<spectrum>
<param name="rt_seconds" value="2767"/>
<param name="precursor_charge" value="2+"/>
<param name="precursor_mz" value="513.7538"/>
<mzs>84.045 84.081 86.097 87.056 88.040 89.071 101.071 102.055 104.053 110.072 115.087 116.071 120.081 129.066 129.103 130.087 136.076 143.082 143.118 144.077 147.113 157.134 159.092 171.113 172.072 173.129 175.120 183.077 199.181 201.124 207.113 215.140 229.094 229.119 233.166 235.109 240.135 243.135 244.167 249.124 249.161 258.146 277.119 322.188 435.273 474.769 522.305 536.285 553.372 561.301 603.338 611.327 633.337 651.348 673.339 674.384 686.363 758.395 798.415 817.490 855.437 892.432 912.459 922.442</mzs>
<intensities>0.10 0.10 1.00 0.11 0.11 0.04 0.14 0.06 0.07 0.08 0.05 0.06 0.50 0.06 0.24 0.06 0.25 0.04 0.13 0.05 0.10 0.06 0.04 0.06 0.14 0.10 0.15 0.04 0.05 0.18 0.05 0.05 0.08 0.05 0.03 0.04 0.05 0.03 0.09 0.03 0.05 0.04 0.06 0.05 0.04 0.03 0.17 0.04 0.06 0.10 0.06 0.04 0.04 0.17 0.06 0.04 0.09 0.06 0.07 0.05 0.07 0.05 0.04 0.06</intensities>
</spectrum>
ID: NGGFESIFR, probability 0.99
Modifications: none
Chemical formula: C46H67N13O14
Error: +0.0 ppm
Explained intensity: 52%
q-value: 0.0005
Order not fixed by the main ion series: none
Fragment ions: 175.120 = y1 | 322.188 = y2 | 435.273 = y3 | 522.305 = y4 | 651.348 = y5 | 798.415 = y6 | 855.437 = y7 | 912.459 = y8 | 172.072 = b2 | 229.094 = b3 | 633.337 = y5-H2O | 87.056 = a1 | 144.077 = a2 | 173.129 = internal-SI-CO | 201.124 = internal-SI | 249.124 = internal-FE-CO | 277.119 = internal-FE | 84.045 = imm. E-H2O | 86.097 = imm. L/I | 102.055 = imm. E | 120.081 = imm. F

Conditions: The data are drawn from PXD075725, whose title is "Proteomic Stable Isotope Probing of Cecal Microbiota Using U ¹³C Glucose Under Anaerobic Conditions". Sample details: organism: mouse cecal microbiota; treatment: 100% U-13C glucose labelling; medium: deoxygenated M9 medium with 0.3 g/L sodium thioglycolate; setting: anaerobic incubation. Protease for the digest: trypsin. Recorded with HCD fragmentation (instrument: Orbitrap Fusion Lumos).